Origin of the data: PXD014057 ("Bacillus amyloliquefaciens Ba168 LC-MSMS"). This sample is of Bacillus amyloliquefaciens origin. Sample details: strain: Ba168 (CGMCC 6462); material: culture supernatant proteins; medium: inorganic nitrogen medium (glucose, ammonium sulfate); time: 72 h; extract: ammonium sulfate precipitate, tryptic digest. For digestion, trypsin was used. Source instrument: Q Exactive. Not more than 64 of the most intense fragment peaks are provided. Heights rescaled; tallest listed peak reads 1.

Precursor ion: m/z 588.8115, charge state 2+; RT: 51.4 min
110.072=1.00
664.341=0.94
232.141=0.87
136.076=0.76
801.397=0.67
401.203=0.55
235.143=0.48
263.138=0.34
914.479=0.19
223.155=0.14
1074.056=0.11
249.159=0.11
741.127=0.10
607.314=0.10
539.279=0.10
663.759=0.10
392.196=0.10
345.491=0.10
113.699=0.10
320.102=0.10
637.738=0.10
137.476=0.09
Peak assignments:
110.072: immonium H
136.076: immonium Y
232.141: y2
235.143: a2
263.138: b2
392.196: y7-H2O^2
401.203: y7^2
539.279: y9^2
607.314: y5
664.341: y6
801.397: y7
914.479: y8
Best match: VYIHGFLDGR (0.99)
Elemental formula: C55H81N15O14 | Error: -0.3 ppm | Share of listed intensity explained: 85% | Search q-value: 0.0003 | From protein: 2,3-bisphosphoglycerate-independent phosphoglycerate mutase (gpmI, A0A9Q3QHU3) | Position in protein: 144-153 | Observed mass: 1175.608 Da